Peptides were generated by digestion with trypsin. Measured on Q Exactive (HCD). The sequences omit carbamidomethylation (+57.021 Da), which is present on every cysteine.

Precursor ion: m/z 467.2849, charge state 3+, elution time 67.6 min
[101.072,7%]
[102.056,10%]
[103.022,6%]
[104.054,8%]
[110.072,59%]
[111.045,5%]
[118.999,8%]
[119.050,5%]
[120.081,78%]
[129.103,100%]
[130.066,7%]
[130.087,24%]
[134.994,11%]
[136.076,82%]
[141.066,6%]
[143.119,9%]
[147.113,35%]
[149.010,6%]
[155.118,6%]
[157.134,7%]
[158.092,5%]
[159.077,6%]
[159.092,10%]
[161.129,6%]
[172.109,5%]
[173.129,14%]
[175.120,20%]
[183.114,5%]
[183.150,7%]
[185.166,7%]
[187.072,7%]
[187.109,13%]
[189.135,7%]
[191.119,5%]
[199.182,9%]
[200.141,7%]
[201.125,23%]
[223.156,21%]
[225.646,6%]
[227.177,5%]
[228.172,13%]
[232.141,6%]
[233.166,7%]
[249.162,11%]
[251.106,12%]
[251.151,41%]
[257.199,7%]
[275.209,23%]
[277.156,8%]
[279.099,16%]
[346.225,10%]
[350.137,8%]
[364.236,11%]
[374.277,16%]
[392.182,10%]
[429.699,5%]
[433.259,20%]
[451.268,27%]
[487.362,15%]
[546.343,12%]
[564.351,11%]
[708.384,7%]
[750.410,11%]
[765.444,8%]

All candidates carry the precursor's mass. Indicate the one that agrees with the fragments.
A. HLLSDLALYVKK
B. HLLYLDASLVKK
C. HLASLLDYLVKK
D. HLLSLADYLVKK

D, peptide HLLSLADYLVKK.

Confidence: 0.99
What each peak is: y1 = 147.113; y2 = 275.209; y3 = 374.277; y4 = 487.362; b2 = 251.151; b3 = 364.236; b4 = 451.268; b5 = 564.351; b7 = 750.410; y1-H2O = 129.103; y1-NH3 = 130.087; y2-H2O = 257.199; b3-H2O = 346.225; b4-H2O = 433.259; b5-H2O = 546.343; a2 = 223.156; int. AD-CO = 159.077; int. LS-CO = 173.129; int. LS-H2O = 183.114; int. AD = 187.072; int. LL-CO = 199.182; int. LS = 201.125; int. LL = 227.177; int. VK = 228.172; int. YL-CO = 249.162; int. DY-CO = 251.106; int. YL = 277.156; int. DY = 279.099; int. ADY = 350.137; int. DYL = 392.182; imm. H = 110.072; imm. Y = 136.076